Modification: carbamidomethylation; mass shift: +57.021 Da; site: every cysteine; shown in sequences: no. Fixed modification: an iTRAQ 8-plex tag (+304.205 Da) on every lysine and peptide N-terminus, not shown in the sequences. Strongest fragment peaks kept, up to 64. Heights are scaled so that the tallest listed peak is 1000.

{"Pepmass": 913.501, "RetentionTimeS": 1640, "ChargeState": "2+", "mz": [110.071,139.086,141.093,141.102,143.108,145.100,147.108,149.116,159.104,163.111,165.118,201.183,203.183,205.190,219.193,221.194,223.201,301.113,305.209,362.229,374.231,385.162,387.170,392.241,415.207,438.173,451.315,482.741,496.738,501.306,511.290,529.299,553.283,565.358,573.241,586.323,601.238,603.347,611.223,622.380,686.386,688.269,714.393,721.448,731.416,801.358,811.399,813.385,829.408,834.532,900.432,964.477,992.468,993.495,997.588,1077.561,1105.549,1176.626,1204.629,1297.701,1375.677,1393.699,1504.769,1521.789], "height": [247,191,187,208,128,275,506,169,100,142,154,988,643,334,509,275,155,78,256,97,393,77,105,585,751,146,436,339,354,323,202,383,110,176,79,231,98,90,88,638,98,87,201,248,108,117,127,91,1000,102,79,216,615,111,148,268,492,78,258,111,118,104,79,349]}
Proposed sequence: SHGQDYLVGNK 0.99
Elemental formula: C66[13C]14H128N22[15N]2O24 | Calculated monoisotopic mass: 1824.9944 Da | Matched intensity: 53% | Bonds covered: 9 of 10 | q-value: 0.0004 | Observed mass: 1824.987 Da
Fragment ions: Imm-H = 110.071, int GQD = 301.113, whole tag = 305.209, b1 = 392.241, b5(2+) = 415.207, int HGQD = 438.173, y1 = 451.315, b6(2+) = 496.738, a2 = 501.306, b2-H2O = 511.290, b2 = 529.299, b7(2+) = 553.283, y2 = 565.358, b3 = 586.323, y3 = 622.380, y4 = 721.448, b5-H2O = 811.399, b5 = 829.408, y5 = 834.532, a6 = 964.477, b6 = 992.468, y6 = 997.588, a7 = 1077.561, b7 = 1105.549, a8 = 1176.626, b8 = 1204.629, y9 = 1297.701, b10 = 1375.677

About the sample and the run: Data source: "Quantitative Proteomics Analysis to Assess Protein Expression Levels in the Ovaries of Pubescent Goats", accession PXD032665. organism=Capra hircus. Conditions of this sample: strain: Anhui white goat; material: ovary; itraq mix: prepubertal and pubertal ovaries. The protein sample was treated with trypsin for digestion. Data acquired on Q Exactive HF.